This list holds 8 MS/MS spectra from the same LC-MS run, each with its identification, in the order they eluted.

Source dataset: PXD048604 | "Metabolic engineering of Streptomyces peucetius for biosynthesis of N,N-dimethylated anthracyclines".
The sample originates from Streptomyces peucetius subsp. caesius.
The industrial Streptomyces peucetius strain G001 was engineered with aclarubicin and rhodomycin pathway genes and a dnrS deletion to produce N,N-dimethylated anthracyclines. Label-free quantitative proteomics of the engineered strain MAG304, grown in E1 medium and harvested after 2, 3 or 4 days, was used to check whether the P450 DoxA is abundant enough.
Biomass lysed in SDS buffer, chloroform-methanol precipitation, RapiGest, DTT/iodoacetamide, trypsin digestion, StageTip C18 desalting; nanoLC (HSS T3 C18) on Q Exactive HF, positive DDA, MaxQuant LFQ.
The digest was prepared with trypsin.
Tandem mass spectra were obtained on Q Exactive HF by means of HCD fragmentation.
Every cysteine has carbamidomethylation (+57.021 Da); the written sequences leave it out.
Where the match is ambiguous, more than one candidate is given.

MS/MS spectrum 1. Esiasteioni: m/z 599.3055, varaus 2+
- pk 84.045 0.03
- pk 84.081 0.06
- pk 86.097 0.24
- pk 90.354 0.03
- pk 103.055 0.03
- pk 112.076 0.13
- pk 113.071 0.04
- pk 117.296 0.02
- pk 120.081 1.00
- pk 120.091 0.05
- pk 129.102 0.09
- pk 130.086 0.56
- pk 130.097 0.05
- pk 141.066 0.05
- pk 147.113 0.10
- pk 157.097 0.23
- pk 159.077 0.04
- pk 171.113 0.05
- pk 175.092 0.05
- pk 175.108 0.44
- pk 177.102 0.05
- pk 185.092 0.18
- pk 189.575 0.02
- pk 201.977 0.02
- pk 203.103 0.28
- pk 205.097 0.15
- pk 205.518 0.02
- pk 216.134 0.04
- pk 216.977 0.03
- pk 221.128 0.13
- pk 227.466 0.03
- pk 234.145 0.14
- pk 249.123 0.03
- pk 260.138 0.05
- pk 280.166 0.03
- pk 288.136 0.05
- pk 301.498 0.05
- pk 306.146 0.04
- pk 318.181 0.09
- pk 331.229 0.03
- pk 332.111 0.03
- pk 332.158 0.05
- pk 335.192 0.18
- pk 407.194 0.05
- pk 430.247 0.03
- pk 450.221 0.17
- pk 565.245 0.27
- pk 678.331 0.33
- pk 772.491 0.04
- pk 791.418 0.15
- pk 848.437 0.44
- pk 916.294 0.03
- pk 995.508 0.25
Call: TTFGLIDDTSK
Chance of being right: 0.99
Next best: none in contention
Mods: none
Protein: BMP family ABC transporter substrate-binding protein (OGH68_22815, A0ABY6IAH3)
Protein positions: 125-135
Order not fixed by the main ion series: none
Fragment ions: 120.08 F immonium, 130.09 y(1)-NH3, 175.11 a(2), 848.44 y(8), 678.33 y(6), 203.10 b(2), 565.25 y(5), 995.51 y(9), 86.10 L/I immonium, 185.09 b(2)-H2O, 335.19 y(3), 450.22 y(4), 205.10 internal FG, 791.42 y(7), 234.15 y(2), 221.13 internal TF-CO, 147.11 y(1), 129.10 y(1)-H2O, 318.18 internal FGL, 84.08 K-NH3 immonium, 332.16 b(3)-H2O, 288.14 internal TFG-H2O, 407.19 b(4), 177.10 internal FG-CO, 171.11 internal GL, 216.13 y(2)-H2O, 306.15 internal TFG, 332.11 internal DDT, 249.12 internal TF

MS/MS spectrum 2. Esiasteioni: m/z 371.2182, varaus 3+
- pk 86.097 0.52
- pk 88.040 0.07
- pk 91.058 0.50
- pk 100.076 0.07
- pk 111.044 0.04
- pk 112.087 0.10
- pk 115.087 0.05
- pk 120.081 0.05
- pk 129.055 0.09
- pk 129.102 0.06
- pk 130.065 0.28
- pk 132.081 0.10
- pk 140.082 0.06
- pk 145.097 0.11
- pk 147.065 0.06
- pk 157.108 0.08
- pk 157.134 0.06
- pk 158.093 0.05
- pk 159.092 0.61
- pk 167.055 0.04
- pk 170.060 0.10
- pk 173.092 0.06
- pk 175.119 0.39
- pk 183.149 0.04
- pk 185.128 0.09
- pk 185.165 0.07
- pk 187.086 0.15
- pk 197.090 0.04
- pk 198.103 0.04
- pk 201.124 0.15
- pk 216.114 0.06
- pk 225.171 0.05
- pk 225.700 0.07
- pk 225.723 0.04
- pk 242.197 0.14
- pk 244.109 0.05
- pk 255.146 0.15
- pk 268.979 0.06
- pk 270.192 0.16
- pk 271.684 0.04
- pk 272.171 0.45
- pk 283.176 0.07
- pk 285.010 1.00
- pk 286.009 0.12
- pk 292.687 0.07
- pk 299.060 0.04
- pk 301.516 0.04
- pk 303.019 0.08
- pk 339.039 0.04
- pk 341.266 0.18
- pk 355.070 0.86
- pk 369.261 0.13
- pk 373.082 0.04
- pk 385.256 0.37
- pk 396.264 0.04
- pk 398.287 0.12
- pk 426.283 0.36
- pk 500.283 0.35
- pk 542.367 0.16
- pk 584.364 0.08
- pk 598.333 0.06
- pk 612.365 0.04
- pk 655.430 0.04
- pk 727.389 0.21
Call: RIVGWDLPR
Chance of being right: 0.99
Next best: none in contention
Mods: none
Protein: Tricorn protease homolog (OGH68_11550, A0ABY6I7V6)
Protein positions: 927-935
Order not fixed by the main ion series: R1-I2
Fragment ions: 159.09 W immonium, 86.10 L/I immonium, 272.17 y(2), 175.12 y(1), 385.26 y(3), 426.28 b(4), 500.28 y(4), 727.39 b(6), 341.27 a(3), 270.19 b(2), 255.15 y(2)-NH3, 242.20 a(2), 369.26 b(3), 398.29 a(4), 112.09 R-NH3 immonium, 584.36 a(5), 157.11 y(1)-H2O, 88.04 D immonium, 216.11 internal GW-CO, 158.09 y(1)-NH3, 244.11 internal GW, 612.37 b(5)

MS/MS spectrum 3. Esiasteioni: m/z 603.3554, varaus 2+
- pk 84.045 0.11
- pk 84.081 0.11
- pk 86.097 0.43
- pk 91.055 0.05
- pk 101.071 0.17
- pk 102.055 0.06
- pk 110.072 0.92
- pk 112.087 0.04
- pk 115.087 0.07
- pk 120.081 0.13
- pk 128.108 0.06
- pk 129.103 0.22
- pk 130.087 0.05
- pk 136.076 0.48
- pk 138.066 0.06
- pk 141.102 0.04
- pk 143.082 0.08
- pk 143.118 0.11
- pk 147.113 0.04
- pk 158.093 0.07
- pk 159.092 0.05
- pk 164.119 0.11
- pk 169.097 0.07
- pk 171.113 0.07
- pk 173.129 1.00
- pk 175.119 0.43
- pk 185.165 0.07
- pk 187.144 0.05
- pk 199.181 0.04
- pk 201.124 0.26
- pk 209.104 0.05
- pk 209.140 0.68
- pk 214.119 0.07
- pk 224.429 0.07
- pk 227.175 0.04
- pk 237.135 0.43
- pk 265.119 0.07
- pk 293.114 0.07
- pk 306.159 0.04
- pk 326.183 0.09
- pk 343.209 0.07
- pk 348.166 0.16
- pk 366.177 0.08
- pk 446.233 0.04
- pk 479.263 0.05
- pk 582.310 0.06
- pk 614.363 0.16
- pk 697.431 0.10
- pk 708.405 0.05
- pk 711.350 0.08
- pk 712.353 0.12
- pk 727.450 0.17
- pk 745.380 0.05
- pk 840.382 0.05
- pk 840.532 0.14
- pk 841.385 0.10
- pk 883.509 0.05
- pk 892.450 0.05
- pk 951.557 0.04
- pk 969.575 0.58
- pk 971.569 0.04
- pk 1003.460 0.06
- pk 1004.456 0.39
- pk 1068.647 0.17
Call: HVELLSLAPAR
Chance of being right: 0.99
Next best: none in contention
Mods: none
Protein: Heat-inducible transcription repressor HrcA (hrcA, A0ABY6I4Z6)
Protein positions: 135-145
Order not fixed by the main ion series: S6-A8, P9-A10
Fragment ions: 173.13 internal LS-CO, 110.07 H immonium, 209.14 a(2), 969.58 y(9), 237.14 b(2), 175.12 y(1), 86.10 L/I immonium, 201.12 internal LS, 727.45 y(7), 1068.65 y(10), 614.36 y(6), 348.17 b(3)-H2O, 840.53 y(8), 84.05 E-H2O immonium, 326.18 y(3)-NH3, 366.18 b(3), 158.09 y(1)-NH3, 343.21 y(3), 169.10 internal AP, 102.06 E immonium, 479.26 b(4), 199.18 internal LL-CO, 141.10 internal AP-CO, 951.56 y(9)-H2O, 112.09 R-NH3 immonium, 227.18 internal LL

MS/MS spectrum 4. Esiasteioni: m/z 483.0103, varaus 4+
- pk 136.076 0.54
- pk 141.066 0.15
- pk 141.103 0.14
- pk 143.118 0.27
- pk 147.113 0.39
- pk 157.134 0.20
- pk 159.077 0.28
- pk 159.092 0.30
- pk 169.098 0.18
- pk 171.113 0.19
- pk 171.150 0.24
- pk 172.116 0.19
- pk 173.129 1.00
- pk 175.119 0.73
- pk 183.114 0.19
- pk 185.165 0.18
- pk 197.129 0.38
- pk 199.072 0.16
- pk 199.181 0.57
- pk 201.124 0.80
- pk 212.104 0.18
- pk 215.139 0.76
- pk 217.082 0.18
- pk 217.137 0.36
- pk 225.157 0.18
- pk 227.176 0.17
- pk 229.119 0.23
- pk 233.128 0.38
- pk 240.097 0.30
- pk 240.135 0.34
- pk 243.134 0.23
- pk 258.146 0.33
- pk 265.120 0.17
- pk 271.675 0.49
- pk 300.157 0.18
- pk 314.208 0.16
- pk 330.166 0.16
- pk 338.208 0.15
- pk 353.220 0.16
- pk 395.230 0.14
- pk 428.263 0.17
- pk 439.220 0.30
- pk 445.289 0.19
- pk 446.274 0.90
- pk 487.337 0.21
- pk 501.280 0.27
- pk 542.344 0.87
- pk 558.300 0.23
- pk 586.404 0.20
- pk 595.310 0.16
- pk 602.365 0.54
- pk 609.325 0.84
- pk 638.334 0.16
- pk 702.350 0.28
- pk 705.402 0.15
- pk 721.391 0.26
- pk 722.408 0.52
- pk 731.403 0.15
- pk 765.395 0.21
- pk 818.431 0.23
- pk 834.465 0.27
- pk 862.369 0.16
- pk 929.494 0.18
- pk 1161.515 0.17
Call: LLDAIEQRFEGDPAAKR
Chance of being right: 0.90
Next best: none in contention
Mods: none
Order not fixed by the main ion series: D3-I5, E6-D12, A14-K16
Fragment ions: 542.34 y(5), 175.12 y(1), 199.18 a(2), 271.68 y(5)++, 702.35 y(12)++, 445.29 y(4), 227.18 b(2), 428.26 y(4)-NH3, 314.21 a(3), 395.23 b(4)-H2O

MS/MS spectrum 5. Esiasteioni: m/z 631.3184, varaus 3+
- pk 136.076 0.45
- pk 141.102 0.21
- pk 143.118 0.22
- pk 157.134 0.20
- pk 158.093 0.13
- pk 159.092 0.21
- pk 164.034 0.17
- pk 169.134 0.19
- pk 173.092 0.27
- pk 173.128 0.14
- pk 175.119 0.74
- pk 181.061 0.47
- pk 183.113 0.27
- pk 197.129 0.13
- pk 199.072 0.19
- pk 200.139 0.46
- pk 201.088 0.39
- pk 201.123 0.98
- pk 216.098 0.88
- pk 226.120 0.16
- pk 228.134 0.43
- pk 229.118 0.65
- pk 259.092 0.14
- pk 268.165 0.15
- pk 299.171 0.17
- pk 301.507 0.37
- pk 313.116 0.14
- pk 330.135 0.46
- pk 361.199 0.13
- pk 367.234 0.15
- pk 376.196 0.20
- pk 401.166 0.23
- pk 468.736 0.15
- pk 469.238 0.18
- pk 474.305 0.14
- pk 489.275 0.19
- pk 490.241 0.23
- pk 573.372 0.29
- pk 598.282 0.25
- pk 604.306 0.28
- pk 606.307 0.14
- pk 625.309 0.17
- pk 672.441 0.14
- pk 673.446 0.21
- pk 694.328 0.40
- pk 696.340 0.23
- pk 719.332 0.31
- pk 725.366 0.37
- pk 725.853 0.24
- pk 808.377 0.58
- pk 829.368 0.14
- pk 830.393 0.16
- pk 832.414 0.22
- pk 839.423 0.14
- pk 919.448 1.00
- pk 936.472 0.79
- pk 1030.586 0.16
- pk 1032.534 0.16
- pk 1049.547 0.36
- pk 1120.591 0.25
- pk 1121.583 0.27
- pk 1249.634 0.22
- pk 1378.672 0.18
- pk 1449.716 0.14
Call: SQNLAEEAIKNGFWER
Chance of being right: 0.99
Next best: none in contention
Mods: none
Protein: Acetyl-CoA C-acetyltransferase (OGH68_14165, A0ABY6I6G3)
Protein positions: 198-213
Order not fixed by the main ion series: S1-Q2, G12-F13, W14-E15
Fragment ions: 919.45 y(7)-NH3, 216.10 b(2), 936.47 y(7), 175.12 y(1), 808.38 y(6), 200.14 internal NL-CO, 330.14 b(3), 228.13 internal NL, 694.33 y(5), 201.09 internal AE, 725.37 y(12)++, 1049.55 y(8), 173.09 internal AE-CO, 1120.59 y(9), 490.24 y(3), 401.17 internal AEEA, 1249.63 y(10), 159.09 W immonium, 199.07 b(2)-NH3, 1378.67 y(11), 469.24 y(7)++ iso1, 625.31 y(10)++, 299.17 internal NLA, 1032.53 y(8)-NH3, 468.74 y(7)++, 313.12 b(3)-NH3, 1449.72 y(12), 259.09 internal EE, 158.09 y(1)-NH3

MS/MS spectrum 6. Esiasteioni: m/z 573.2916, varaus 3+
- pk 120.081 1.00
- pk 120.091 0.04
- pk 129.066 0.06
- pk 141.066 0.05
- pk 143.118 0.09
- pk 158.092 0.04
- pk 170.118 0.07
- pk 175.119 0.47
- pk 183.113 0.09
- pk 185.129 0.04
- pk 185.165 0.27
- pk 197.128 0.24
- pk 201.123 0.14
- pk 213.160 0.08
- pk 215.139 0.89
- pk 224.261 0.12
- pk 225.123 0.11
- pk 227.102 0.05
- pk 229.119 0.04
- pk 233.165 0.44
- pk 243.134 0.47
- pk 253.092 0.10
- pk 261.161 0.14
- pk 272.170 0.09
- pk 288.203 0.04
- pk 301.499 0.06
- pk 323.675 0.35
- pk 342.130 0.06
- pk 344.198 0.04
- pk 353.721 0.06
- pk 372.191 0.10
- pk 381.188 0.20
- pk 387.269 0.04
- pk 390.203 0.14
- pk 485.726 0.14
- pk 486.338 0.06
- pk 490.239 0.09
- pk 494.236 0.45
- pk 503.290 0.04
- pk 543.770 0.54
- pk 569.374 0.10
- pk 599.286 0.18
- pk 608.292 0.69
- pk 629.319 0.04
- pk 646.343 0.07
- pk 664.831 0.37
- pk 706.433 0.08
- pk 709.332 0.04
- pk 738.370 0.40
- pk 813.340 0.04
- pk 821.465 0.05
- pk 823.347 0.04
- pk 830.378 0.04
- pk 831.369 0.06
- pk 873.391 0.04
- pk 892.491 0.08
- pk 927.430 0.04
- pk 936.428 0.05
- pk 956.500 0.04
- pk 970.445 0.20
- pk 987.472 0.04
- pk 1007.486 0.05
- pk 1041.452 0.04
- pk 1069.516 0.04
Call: ELFIEVPEDRWER
Chance of being right: 0.99
Next best: none in contention
Mods: none
Order not fixed by the main ion series: E1-L2, P7-E8, W11-E12
Fragment ions: 120.08 F immonium, 215.14 a(2), 608.29 y(9)++, 543.77 y(8)++, 175.12 y(1), 243.13 b(2), 494.24 y(7)++, 233.17 internal LF-CO, 738.37 y(11)++, 664.83 y(10)++, 323.68 y(4)++, 197.13 internal VP, 381.19 y(5)++, 970.45 y(7)-NH3, 599.29 y(9)-H2O++, 485.73 y(7)-NH3++, 201.12 internal EV-CO, 261.16 internal LF, 390.20 b(3), 225.12 b(2)-H2O, 372.19 b(3)-H2O, 490.24 y(3), 646.34 y(4), 342.13 internal PED, 227.10 internal PE, 229.12 internal EV, 873.39 y(6)-NH3, 158.09 y(1)-NH3, 1069.52 y(8)-NH3, 629.32 y(4)-NH3, 503.29 b(4), 987.47 y(7)

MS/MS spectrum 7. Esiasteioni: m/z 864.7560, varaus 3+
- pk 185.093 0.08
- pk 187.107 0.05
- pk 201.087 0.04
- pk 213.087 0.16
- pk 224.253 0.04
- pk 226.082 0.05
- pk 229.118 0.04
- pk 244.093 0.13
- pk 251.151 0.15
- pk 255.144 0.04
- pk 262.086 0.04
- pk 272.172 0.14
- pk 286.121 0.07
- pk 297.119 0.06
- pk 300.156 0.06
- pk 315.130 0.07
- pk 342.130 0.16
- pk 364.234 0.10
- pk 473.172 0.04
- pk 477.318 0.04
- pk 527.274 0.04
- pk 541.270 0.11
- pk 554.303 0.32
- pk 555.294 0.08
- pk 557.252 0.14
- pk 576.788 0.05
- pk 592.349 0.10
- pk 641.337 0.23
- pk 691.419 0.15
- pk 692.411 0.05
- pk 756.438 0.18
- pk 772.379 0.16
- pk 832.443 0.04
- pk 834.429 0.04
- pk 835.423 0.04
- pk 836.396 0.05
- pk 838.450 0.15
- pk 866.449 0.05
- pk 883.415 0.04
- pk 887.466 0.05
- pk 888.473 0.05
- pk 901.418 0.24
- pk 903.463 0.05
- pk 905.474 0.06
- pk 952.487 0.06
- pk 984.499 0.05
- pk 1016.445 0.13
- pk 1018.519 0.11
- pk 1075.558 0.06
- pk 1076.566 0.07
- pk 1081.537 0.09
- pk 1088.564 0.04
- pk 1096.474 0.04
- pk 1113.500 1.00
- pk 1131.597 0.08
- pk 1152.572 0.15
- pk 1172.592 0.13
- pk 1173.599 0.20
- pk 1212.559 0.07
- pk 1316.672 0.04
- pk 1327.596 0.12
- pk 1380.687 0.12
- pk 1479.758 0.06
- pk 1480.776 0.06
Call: LHILDVM[Oxidation]NEAIDVPDEMSPNAPR
Chance of being right: 0.99
Next best: none in contention
Mods: oxidation on M7
Protein: Polyribonucleotide nucleotidyltransferase (pnp, A0ABY6IDH1)
Protein positions: 559-581
Order not fixed by the main ion series: L1-H2, P19-A21, P22-R23
Fragment ions: 1113.50 y(10), 554.30 y(5), 901.42 y(8), 641.34 y(6), 342.13 internal PDE, 213.09 internal PD, 772.38 y(7), 1152.57 b(10), 838.45 b(7), 691.42 b(6), 251.15 b(2), 557.25 y(10)++, 272.17 y(2), 1016.45 y(9), 244.09 internal NE, 1380.69 b(12), 1327.60 y(12), 541.27 b(9)++, 364.23 b(3), 592.35 b(5), 1081.54 b(9), 185.09 internal SP, 1212.56 y(11), 315.13 internal NEA, 952.49 b(8), 300.16 internal AID, 1479.76 b(13), 297.12 internal NEA-H2O, 576.79 b(10)++, 226.08 internal NE-H2O, 229.12 internal LD, 255.14 y(2)-NH3, 262.09 internal M[Oxidation]N, 477.32 b(4), 1096.47 y(10)-NH3, 883.42 y(8)-H2O, 201.09 internal EA, 473.17 internal PDEM

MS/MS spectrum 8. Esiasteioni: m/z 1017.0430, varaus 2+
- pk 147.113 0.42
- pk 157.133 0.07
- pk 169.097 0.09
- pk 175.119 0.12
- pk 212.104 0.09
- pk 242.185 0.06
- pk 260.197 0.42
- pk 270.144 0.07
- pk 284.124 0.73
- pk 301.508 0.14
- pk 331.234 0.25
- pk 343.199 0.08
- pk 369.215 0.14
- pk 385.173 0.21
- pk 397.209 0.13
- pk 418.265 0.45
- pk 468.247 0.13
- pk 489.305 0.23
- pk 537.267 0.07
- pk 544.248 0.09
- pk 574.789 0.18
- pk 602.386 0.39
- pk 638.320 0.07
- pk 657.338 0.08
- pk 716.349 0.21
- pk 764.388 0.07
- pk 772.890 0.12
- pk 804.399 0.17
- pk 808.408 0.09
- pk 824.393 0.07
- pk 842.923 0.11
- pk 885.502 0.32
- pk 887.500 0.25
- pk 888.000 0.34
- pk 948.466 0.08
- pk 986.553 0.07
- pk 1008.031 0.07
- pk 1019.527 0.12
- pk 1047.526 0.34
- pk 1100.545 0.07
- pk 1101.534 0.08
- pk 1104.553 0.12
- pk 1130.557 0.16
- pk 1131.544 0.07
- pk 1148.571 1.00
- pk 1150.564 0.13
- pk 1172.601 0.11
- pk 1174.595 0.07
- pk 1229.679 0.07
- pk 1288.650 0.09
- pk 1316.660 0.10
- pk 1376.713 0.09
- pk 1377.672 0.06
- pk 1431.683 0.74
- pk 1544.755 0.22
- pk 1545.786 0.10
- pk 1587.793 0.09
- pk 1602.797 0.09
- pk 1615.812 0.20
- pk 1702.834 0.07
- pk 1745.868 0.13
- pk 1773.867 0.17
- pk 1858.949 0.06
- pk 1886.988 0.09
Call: SGDAGRLFGSVTPADIASAIK
Chance of being right: 0.99
Next best: none in contention
Mods: none
Protein: Large ribosomal subunit protein bL9 (rplI, A0ABY6IBA9)
Protein positions: 83-103
Order not fixed by the main ion series: S1-D3, A4-R6, G9-S10, P13-A14
Fragment ions: 1148.57 b(12), 1431.68 b(15), 284.12 internal PAD, 418.27 y(4), 147.11 y(1), 260.20 y(2), 602.39 y(6), 888.00 y(18)++ iso1, 1047.53 b(11), 885.50 y(9), 331.23 y(3), 887.50 y(18)++, 489.31 y(5), 1544.76 b(16), 716.35 b(15)++, 385.17 internal TPAD, 1615.81 b(17), 574.79 b(12)++, 804.40 b(8), 1773.87 b(19), 1130.56 b(12)-H2O, 369.22 internal VTPA, 468.25 internal PADIA, 397.21 internal PADI, 1019.53 a(11), 772.89 b(16)++, 842.92 b(18)-H2O++, 1316.66 b(14), 544.25 b(6), 1886.99 b(20), 169.10 internal PA, 808.41 b(17)++, 343.20 internal IASA, 657.34 b(7), 948.47 b(10), 1131.54 b(12)-NH3, 1008.03 parent-H2O++, 764.39 b(16)-NH3++, 1229.68 y(13), 270.14 internal TPA, 986.55 y(10), 1702.83 b(18), 242.19 y(2)-H2O